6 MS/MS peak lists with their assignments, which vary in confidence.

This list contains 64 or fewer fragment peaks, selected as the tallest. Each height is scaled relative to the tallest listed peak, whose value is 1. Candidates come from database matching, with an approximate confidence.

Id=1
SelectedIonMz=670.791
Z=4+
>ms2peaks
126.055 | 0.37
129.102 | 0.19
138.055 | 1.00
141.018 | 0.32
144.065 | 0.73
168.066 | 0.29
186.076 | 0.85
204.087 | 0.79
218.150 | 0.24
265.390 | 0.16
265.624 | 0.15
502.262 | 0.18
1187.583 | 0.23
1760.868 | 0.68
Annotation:
- 218.150: y2
- 129.102: y1-H2O
Best hit: KESSTVPDSSEDNC[Carbamidomethyl]LQPEQSEDAK
Probability: 0.60
Other contenders: something unlisted (prob. 0.40)

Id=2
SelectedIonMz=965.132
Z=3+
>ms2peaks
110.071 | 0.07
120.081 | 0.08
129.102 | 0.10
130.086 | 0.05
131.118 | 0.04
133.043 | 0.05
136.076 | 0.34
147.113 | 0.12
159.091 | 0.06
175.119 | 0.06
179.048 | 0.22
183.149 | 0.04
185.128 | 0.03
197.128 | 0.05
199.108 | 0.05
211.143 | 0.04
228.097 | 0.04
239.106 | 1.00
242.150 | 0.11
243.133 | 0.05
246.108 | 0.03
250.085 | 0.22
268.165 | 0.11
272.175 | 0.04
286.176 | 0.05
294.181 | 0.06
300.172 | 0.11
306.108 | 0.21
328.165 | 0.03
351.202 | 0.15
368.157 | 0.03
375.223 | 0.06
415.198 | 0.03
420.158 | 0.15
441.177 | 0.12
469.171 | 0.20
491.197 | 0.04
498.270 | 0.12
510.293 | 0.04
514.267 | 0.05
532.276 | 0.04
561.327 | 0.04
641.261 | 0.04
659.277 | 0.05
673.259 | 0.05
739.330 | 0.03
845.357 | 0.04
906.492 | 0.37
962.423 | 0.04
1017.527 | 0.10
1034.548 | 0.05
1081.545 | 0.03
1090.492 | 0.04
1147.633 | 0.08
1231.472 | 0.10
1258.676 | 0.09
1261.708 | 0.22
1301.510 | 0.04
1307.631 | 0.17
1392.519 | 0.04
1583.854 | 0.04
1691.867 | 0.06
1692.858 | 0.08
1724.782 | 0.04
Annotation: none made
Best hit: unidentified

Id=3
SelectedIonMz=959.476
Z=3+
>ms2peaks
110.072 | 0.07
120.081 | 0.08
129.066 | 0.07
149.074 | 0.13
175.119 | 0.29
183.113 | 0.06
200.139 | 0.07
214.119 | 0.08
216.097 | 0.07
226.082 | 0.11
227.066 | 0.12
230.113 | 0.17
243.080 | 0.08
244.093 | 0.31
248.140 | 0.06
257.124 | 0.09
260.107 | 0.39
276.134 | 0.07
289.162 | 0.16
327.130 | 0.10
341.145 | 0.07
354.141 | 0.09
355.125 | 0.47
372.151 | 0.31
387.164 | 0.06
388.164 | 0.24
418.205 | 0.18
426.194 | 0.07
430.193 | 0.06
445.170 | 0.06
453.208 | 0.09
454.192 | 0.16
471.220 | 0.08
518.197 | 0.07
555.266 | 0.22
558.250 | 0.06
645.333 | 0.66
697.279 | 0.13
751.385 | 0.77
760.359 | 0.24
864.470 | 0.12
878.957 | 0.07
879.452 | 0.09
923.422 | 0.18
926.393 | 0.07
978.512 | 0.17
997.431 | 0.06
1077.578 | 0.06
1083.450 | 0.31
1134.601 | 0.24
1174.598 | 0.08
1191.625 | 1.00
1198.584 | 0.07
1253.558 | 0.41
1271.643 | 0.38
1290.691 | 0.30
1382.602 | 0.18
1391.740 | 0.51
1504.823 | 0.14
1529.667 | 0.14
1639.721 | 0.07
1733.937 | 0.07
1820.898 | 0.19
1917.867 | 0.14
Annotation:
- 175.119: y1
- 289.162: y2
- 418.205: y3
- 555.266: y4
- 751.385: y6
- 864.470: y7
- 978.512: y8
- 1077.578: y9
- 1134.601: y10
- 1191.625: y11
- 1290.691: y12
- 1391.740: y13
- 1504.823: y14
- 1733.937: y16
- 244.093: b2
- 372.151: b3
- 471.220: b4
- 1174.598: y11-NH3
- 226.082: b2-H2O
- 227.066: b2-NH3
- 354.141: b3-H2O
- 355.125: b3-NH3
- 453.208: b4-H2O
- 454.192: b4-NH3
- 697.279: b6-NH3
- 926.393: b8-NH3
- 997.431: b9-NH3
- 216.097: a2
- 214.119: int. VN
- 230.113: int. TQ
- 430.193: int. ETQA
- 110.072: imm(H)
Best hit: QDQVNETQAETQITVGGVNLPVHENR
Probability: 0.99

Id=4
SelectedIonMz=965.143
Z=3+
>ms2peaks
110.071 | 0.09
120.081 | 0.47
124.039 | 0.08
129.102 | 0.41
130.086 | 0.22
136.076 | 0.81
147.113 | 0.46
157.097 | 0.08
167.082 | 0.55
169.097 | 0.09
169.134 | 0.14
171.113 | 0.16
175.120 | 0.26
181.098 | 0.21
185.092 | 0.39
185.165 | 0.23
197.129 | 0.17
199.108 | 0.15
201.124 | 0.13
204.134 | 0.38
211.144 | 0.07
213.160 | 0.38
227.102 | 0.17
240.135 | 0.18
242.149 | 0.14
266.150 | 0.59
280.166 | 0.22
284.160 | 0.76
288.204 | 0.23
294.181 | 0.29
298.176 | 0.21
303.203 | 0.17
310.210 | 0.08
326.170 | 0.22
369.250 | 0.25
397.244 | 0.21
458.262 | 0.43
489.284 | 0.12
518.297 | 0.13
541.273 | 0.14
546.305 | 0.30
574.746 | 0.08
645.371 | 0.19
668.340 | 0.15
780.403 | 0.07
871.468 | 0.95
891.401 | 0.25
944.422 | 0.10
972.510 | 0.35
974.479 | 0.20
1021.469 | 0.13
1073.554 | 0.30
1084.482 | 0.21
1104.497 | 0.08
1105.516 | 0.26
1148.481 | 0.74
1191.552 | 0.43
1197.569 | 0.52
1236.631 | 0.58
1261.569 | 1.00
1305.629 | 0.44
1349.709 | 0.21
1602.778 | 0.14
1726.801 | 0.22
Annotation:
- 147.113: y1
- 204.134: y2
- 303.203: y3
- 489.284: y4
- 546.305: y5
- 645.371: y6
- 871.468: y8
- 972.510: y9
- 1073.554: y10
- 1236.631: y11
- 1349.709: y12
- 1148.481: b10
- 574.746: b10++
- 1261.569: b11
- 129.102: y1-H2O
- 130.086: y1-NH3
- 1084.482: b10-CH4SO
- 1197.569: b11-CH4SO
- 157.097: int. VG
- 167.082: int. PS-H2O
- 169.134: int. PV-CO
- 171.113: int. TP-CO
- 181.098: int. TP-H2O
- 185.092: int. PS
- 185.165: int. VI-CO
- 197.129: int. PV
- 199.108: int. TP
- 211.144: int. IP
- 213.160: int. VI
- 227.102: int. PE
- 266.150: int. PSV-H2O
- 280.166: int. IPS-H2O
- 284.160: int. PSV
- 298.176: int. IPS
- 326.170: int. PEV
- 397.244: int. IPSV
- 668.340: int. PEVGWV
- 110.071: imm(H)
- 120.081: imm(F)
- 136.076: imm(Y)
Best hit: GM[Oxidation]PVHFNYDAIPSVIYTTPEVGWVGK
Probability: 0.99

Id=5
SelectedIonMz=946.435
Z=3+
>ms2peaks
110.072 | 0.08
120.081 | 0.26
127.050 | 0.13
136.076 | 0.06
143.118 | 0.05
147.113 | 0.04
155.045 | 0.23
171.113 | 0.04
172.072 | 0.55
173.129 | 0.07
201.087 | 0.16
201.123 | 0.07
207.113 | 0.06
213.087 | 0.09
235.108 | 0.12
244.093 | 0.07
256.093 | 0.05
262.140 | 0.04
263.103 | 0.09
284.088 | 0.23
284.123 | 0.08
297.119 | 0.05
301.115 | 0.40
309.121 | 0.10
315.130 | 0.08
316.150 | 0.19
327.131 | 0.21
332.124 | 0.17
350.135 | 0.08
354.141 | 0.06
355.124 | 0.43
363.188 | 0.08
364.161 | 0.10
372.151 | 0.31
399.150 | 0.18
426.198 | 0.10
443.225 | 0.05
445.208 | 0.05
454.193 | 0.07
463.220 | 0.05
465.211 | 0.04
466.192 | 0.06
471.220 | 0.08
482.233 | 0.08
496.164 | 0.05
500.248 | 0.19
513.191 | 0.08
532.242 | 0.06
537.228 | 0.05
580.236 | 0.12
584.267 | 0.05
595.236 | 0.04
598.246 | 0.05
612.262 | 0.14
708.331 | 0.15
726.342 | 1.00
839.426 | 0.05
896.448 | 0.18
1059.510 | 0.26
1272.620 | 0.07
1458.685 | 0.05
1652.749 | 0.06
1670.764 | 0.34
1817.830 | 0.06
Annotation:
- 147.113: y1
- 262.140: y2
- 363.188: y3
- 500.248: y4
- 726.342: y6
- 839.426: y7
- 896.448: y8
- 1059.510: y9
- 1272.620: y11
- 1458.685: y13
- 1670.764: y15
- 1817.830: y16
- 172.072: b2
- 301.115: b3
- 372.151: b4
- 471.220: b5
- 482.233: y4-H2O
- 612.262: y5-NH3
- 708.331: y6-H2O
- 1652.749: y15-H2O
- 155.045: b2-NH3
- 284.088: b3-NH3
- 354.141: b4-H2O
- 355.124: b4-NH3
- 454.193: b5-NH3
- 443.225: a5
- 143.118: int. AV-CO
- 171.113: int. AV
- 173.129: int. SL-CO
- 201.087: int. EA
- 201.123: int. SL
- 207.113: int. FS-CO
- 213.087: int. PD
- 235.108: int. FS
- 244.093: int. NE
- 263.103: int. DF
- 284.123: int. PDA
- 297.119: int. NEA-H2O
- 315.130: int. NEA
- 316.150: int. SLD
- 332.124: int. DFS-H2O
- 350.135: int. DFS
- 364.161: int. PEH
- 399.150: int. PDAD
- 463.220: int. SLDF
- 465.211: int. PEHT
- 513.191: int. PDADN
- 580.236: int. PEHTD
- 110.072: imm(H)
- 120.081: imm(F)
- 136.076: imm(Y)
Best hit: GNEAVSLDFSFPDADNVYGIPEHTDK
Probability: 0.99

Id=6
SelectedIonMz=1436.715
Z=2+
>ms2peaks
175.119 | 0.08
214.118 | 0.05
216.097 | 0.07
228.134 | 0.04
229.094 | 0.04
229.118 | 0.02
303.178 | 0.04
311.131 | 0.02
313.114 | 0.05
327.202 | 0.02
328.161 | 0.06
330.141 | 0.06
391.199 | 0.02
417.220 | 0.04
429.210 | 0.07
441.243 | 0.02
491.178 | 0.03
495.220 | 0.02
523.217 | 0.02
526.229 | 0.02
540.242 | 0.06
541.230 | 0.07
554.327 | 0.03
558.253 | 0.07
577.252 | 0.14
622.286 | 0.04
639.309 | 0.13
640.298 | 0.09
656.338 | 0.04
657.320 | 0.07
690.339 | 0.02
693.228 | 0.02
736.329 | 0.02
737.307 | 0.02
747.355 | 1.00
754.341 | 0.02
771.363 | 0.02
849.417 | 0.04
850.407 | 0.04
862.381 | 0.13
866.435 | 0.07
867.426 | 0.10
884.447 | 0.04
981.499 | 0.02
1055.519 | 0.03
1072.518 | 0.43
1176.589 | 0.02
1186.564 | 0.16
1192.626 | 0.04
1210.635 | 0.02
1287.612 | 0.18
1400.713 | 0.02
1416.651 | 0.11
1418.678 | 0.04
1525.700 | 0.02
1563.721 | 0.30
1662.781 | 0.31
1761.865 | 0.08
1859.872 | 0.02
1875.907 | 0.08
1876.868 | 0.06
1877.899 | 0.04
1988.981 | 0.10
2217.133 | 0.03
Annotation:
- 175.119: y1
- 303.178: y2
- 417.220: y3
- 577.252: y4
- 690.339: y5
- 747.355: y6
- 862.381: y7
- 1072.518: y9
- 1186.564: y10
- 1287.612: y11
- 1416.651: y12
- 1563.721: y13
- 1662.781: y14
- 1761.865: y15
- 1875.907: y16
- 1988.981: y17
- 229.118: b2
- 558.253: b5
- 657.320: b6
- 771.363: b7
- 884.447: b8
- 1210.635: b11
- 540.242: b5-H2O
- 541.230: b5-NH3
- 639.309: b6-H2O
- 640.298: b6-NH3
- 754.341: b7-NH3
- 866.435: b8-H2O
- 867.426: b8-NH3
- 1192.626: b11-H2O
- 214.118: int. NV
- 216.097: int. TN
- 228.134: int. NL
- 229.094: int. NN
- 327.202: int. VNL
- 328.161: int. NNV
- 330.141: int. TNN
- 429.210: int. VTNN
- 441.243: int. NVNL
Best hit: EVTNNVNLLNVVFETNPLDGLC[Carbamidomethyl]NQR
Probability: 0.99

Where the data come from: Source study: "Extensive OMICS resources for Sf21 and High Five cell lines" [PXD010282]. Species in the dataset: Spodoptera frugiperda and Trichoplusia ni. Peptides were generated by digestion with trypsin. Where isotope peaks gave a fragment's charge, it was converted to its singly charged m/z.